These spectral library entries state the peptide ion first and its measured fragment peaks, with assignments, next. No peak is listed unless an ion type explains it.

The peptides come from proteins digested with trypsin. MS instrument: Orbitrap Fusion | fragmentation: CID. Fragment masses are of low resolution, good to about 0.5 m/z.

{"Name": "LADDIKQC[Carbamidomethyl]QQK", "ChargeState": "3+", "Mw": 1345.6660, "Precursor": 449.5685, "Mz": [185.14, 410.18, 415.23, 466.84, 472.93, 524.36, 536.84, 581.96, 617.45], "y": [78, 28, 84, 189, 65, 40, 66, 999, 410], "assignment": ["b2", "y6++", "b4", "y7++", "b8++", "y8++", "b9++", "y9++", "y10++"]}
Est. probability: 0.99